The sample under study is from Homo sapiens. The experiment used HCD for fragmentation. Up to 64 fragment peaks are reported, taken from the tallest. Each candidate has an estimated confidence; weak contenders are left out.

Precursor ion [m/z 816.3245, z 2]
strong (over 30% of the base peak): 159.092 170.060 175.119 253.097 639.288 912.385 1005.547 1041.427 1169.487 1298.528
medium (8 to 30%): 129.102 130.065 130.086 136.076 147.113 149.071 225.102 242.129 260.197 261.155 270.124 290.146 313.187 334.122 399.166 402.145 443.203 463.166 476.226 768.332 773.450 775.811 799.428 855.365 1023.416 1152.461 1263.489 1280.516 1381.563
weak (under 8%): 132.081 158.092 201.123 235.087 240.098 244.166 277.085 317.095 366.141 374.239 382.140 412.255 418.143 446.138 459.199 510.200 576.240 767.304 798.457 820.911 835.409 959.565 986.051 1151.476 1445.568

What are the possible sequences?
WM(+15.99)EQEGSEYWDR
Confidence in the match: 99%

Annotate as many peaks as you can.
- y10+, 1298.528
- W immonium, 159.092
- y7+, 912.385
- y1+, 175.119
- y8+, 1041.427
- y9+, 1169.487
- y4+, 639.288
- b2+, 334.122
- b2-CH4SO+, 270.124
- y11-CH4SO+, 1381.563
- y9-NH3+, 1152.461
- y10-H2O+, 1280.516
- y3+, 476.226
- Y immonium, 136.076
- y2+, 290.146
- b3-CH4SO+, 399.166
- y8-H2O+, 1023.416
- y6+, 855.365
- b3+, 463.166
- y5+, 768.332
- y3-NH3+, 459.199
- y9-H2O+, 1151.476
- int M(+15.99)E, 277.085
- y11+, 1445.568
- y1-NH3+, 158.092
- y9-H2O++, 576.240

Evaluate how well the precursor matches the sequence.
m/z calculated: 816.3252. Resulting error: -0.8 ppm.